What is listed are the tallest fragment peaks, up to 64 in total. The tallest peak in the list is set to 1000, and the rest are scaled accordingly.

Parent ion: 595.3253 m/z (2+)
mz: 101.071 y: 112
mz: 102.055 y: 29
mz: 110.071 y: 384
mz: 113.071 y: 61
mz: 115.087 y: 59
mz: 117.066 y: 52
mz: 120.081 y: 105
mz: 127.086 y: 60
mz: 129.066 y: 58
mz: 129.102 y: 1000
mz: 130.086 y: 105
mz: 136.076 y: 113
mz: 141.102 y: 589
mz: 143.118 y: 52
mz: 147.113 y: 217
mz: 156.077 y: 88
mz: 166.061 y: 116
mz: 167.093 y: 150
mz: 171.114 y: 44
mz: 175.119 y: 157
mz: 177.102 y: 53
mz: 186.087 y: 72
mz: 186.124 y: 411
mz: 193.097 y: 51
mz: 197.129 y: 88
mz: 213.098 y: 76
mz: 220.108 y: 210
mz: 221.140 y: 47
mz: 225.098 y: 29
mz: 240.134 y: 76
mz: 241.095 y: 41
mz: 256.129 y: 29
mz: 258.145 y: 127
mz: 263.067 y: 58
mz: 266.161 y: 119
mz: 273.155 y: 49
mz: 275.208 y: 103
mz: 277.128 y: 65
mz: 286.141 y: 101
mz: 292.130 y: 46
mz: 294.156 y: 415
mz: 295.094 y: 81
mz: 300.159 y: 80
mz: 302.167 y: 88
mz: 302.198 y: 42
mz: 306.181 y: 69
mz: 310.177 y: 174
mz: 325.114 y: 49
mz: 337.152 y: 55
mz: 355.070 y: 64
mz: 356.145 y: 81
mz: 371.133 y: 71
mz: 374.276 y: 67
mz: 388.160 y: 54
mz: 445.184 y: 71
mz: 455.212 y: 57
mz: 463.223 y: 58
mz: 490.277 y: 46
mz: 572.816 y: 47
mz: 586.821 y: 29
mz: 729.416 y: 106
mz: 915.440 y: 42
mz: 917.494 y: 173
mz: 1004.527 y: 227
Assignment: (+57.02)-KSSTPEEVKK
Chance of being right: 75%
Also possible: K(+57.02)SSTPEEVKK (15%)
Protein match: Cofilin-1 (CFL1, P23528); Species: Homo sapiens; Measured neutral mass: 1188.636 Da
Marked peaks, assuming the first: 102.055 is E immonium, 129.102 is y1-H2O, 130.086 is y1-NH3, 147.113 is y1, 186.124 is b1, 256.129 is b2-NH3, 273.155 is b2, 275.208 is y2, 286.141 is internal-STP, 356.145 is internal-PEE, 374.276 is y3, 455.212 is internal-PEEV, 729.416 is y6, 915.440 is b8, 917.494 is y8, 1004.527 is y9

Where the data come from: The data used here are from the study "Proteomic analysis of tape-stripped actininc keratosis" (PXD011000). Sample from Homo sapiens. Experimental condition: material: skin stratum corneum (tape strip); clinical group: actinic keratosis lesion. The peptides result from digestion with trypsin. The peptide ions were fragmented by HCD; the mass spectrometer was Q Exactive.